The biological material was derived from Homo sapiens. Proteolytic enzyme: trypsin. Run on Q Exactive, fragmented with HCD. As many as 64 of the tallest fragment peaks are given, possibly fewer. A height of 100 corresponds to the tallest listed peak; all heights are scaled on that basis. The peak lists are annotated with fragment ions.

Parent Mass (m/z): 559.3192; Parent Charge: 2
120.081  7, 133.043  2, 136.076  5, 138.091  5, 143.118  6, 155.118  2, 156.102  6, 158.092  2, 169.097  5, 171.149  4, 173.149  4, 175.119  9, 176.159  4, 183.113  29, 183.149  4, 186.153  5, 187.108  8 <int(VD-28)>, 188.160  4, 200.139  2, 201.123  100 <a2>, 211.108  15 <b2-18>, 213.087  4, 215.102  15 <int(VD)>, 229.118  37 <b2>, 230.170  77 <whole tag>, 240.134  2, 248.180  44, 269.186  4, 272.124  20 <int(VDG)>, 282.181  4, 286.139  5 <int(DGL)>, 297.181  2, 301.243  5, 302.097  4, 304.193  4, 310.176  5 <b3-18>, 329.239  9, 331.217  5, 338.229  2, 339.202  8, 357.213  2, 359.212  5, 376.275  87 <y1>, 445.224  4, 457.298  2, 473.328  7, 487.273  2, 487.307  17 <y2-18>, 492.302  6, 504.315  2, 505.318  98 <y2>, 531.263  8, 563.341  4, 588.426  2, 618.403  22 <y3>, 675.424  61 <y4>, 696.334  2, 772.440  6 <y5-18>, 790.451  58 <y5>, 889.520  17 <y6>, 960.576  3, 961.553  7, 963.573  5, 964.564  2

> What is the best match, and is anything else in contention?
EVVDGLEK(+229.16)
Estimated confidence: 99%
Next best: none close